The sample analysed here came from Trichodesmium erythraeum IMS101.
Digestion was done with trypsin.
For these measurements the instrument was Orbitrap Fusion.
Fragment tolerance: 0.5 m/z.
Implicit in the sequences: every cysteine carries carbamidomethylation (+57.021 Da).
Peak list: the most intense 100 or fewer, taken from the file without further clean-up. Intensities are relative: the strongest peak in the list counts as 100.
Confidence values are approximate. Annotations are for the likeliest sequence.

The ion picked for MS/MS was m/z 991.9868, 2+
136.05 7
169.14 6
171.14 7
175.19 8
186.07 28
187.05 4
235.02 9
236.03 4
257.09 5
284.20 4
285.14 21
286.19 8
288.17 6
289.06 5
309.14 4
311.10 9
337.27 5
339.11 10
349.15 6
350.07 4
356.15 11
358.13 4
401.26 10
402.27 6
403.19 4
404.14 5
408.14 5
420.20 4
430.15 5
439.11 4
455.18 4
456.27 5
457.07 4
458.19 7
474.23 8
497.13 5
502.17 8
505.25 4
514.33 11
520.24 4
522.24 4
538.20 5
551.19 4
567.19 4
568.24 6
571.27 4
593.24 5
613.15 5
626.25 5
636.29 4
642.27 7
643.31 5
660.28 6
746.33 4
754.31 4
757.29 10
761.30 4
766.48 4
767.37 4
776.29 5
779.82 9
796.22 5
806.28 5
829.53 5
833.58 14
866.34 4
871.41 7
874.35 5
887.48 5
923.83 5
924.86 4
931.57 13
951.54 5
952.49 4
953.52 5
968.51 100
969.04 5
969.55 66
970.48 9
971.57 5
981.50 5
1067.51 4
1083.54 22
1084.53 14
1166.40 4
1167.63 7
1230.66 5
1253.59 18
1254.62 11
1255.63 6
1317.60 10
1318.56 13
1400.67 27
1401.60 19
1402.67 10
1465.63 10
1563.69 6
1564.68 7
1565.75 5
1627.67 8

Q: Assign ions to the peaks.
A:
- Y immonium, 136.05
- b2-NH3, 169.14
- y1, 175.19
- b2, 186.07
- a3, 257.09
- b3, 285.14
- y2, 288.17
- b4-NH3, 339.11
- b4, 356.15
- y3, 401.26
- b5-NH3, 502.17
- y4, 514.33
- y6, 757.29
- y7, 871.41
- y8-NH3, 951.54
- y8, 968.51
- y9, 1083.54
- y9 13C, 1084.53
- y10, 1230.66
- y11, 1317.60
- b14-H2O, 1564.68
- y13, 1627.67

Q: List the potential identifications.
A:
* GQVAYFSM(ox)DPNNELLLR (0.99)

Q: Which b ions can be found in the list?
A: b2, b3 and b4.

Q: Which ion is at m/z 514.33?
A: The ion y4 accounts for m/z 514.33: the last 4 residues (LLLR), charge 1+.

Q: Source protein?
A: Cyanophycin synthetase (Tery_1965, Q113V7), residues 633 to 649.

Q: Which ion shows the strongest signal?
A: The peak at m/z 968.51 comes from y8, that is, the last 8 residues (PNNELLLR), charge 1+.